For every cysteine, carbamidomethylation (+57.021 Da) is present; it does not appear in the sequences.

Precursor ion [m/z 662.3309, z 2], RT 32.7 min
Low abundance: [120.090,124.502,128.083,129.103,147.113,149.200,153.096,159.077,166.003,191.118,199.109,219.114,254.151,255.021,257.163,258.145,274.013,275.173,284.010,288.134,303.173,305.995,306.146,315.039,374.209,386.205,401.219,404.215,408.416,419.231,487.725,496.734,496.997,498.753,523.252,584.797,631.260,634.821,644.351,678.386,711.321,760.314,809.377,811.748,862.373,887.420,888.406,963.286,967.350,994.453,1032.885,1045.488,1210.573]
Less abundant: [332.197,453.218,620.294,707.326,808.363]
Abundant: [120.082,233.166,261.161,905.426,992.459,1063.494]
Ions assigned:
| m/z | ion |
|---|---|
| 147.11 | y1+ |
| 275.17 | y2+ |
| 404.22 | y3+ |
| 620.29 | y5+ |
| 707.33 | y6+ |
| 808.36 | y7+ |
| 905.43 | y8+ |
| 453.22 | y8++ |
| 992.46 | y9+ |
| 496.73 | y9++ |
| 1063.49 | y10+ |
| 1210.57 | y11+ |
| 261.16 | b2+ |
| 332.20 | b3+ |
| 419.23 | b4+ |
| 129.10 | y1-H2O+ |
| 257.16 | y2-H2O+ |
| 258.15 | y2-NH3+ |
| 386.21 | y3-H2O+ |
| 887.42 | y8-H2O+ |
| 888.41 | y8-NH3+ |
| 487.73 | y9-H2O++ |
| 1045.49 | y10-H2O+ |
| 523.25 | y10-H2O++ |
| 401.22 | b4-H2O+ |
| 233.17 | a2+ |
| 159.08 | internal-AS |
| 191.12 | internal-FA-CO |
| 199.11 | internal-PT |
| 219.11 | internal-FA |
| 288.13 | internal-FAS-H2O |
| 306.15 | internal-FAS |
| 631.26 | internal-PTSSEE |
| 120.08 | imm. F |
Rank 1: LFASPTSSEEQK - 0.99
Modified residues: none | Formula: C57H90N14O22 | Precursor error: +8.9 ppm | Bonds covered: 10 of 11 | Organism: Homo sapiens | Measured neutral mass: 1322.647 Da | Order not shown by the fragments: S8-E9

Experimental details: The biological source of the sample is Homo sapiens. Fragmented by HCD.